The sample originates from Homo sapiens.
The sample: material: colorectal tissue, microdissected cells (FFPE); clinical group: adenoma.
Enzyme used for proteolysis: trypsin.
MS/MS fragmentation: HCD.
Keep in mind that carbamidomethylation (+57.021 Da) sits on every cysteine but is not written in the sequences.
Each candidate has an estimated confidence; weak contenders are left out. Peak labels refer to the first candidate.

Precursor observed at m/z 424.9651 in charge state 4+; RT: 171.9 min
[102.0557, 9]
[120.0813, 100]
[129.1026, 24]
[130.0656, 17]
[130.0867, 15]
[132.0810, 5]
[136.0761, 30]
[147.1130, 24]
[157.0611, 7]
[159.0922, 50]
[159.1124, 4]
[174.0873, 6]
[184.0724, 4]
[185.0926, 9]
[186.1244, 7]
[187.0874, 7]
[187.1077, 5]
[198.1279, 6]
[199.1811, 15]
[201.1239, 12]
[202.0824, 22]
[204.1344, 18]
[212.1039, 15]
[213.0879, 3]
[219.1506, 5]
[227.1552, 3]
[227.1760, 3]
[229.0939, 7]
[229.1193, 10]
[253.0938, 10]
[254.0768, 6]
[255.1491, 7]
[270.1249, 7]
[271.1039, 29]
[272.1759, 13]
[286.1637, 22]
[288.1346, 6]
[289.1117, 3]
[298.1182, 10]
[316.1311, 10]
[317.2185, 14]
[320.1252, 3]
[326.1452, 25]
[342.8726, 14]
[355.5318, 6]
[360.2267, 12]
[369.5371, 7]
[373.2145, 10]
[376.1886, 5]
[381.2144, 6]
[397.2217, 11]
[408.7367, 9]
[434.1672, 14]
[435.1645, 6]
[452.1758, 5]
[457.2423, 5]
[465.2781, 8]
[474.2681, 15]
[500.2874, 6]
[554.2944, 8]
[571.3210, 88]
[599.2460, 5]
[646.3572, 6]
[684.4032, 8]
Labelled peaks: {"102.0557": "imm(E)", "120.0813": "imm(F)", "129.1026": "y1-H2O", "130.0867": "y1-NH3", "136.0761": "imm(Y)", "147.1130": "y1", "159.0922": "imm(W)", "174.0873": "a2", "184.0724": "b2-H2O", "201.1239": "int. VE-CO", "202.0824": "b2", "212.1039": "int. PN", "229.0939": "int. NN", "229.1193": "int. VE", "271.1039": "b3-H2O", "286.1637": "y5++", "288.1346": "int. EW-CO", "289.1117": "b3", "298.1182": "int. EW-H2O", "316.1311": "int. EW", "326.1452": "int. PNN", "360.2267": "y3", "376.1886": "int. FVE", "397.2217": "int. WIP", "434.1672": "b4-H2O", "452.1758": "b4", "457.2423": "y4-NH3", "474.2681": "y4", "554.2944": "y5-NH3", "571.3210": "y5", "599.2460": "b5", "684.4032": "y6"}
Leading candidate: NSSYFVEWIPNNVK
Conf.: 0.99
Elemental formula: C79H113N19O23
Calculated mass: 1695.8257 Da
Precursor error: +3.3 ppm
Share of listed intensity explained: 71%